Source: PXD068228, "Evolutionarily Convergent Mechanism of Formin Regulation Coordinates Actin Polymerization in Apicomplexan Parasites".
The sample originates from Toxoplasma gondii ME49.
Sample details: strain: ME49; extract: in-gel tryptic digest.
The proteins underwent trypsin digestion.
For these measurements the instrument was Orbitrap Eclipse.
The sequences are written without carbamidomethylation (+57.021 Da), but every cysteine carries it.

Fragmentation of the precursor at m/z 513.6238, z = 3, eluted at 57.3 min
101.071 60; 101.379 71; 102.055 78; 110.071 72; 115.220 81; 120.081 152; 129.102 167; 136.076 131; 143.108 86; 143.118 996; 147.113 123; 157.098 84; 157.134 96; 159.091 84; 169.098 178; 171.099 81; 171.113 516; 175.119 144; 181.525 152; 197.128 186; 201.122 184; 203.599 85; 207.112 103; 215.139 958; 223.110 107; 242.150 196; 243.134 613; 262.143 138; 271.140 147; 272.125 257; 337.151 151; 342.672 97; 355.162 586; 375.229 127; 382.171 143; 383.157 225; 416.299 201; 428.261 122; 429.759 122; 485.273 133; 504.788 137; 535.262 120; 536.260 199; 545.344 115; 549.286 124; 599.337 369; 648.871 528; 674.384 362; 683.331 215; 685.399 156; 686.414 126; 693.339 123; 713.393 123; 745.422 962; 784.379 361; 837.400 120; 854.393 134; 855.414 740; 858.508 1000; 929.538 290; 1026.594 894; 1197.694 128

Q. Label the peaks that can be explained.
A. 147.113 y1, 416.299 y3, 545.344 y4, 674.384 y5, 745.422 y6, 858.508 y7, 429.759 y7(2+), 929.538 y8, 1026.594 y9, 599.337 y11(2+), 648.871 y12(2+), 713.393 y13(2+), 243.134 b2, 129.102 y1-H2O, 504.788 y9-H2O(2+), 215.139 a2, 157.098 VG internal, 169.098 PA internal, 271.140 VGN internal, 102.055 imm. E

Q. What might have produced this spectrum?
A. LEVGNPALAEELRK
Confidence: very strong